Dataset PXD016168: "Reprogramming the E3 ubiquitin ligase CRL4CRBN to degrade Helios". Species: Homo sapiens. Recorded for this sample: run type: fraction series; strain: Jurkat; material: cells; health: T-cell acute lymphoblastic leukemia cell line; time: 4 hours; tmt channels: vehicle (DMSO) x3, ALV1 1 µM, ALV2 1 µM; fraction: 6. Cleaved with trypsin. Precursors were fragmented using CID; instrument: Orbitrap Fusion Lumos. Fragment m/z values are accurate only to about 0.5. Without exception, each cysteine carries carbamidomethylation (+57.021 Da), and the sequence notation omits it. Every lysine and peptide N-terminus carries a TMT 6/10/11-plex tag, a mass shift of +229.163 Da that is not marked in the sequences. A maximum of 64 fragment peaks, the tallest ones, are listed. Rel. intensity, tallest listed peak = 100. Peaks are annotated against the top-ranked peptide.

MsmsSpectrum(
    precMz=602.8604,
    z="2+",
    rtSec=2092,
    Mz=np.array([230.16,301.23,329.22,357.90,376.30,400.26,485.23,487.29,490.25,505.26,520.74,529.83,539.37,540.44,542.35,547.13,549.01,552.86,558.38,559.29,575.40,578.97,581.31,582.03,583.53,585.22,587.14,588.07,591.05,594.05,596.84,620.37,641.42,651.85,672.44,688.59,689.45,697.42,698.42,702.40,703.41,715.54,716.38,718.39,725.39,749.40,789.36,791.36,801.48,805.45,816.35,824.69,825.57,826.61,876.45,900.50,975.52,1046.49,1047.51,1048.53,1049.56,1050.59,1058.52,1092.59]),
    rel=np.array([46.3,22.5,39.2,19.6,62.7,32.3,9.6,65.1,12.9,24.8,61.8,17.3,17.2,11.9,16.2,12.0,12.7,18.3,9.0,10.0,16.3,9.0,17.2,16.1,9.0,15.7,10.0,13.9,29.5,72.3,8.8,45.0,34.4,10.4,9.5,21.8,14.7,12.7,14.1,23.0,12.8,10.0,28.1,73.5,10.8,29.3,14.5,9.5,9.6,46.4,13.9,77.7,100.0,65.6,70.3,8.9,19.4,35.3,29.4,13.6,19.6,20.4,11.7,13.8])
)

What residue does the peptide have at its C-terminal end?
The residue is lysine (K).

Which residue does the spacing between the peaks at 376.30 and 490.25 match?
The match is asparagine (N): gap 113.95, residue mass 114.04.

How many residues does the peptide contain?
Number of residues: 7.

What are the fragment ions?
301.23	a1
329.22	b1
376.30	y1
400.26	b2
487.29	b3
490.25	y2
594.05	precursor-H2O²⁺
697.42	b5-H2O
718.39	y4
801.48	a6
805.45	y5
876.45	y6

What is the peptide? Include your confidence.
VASPMNK (confidence 0.95)

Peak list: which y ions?
y1, y2, y4, y5 and y6.

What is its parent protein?
TBC1 domain family member 4 (TBC1D4, O60343), residues 780 to 786.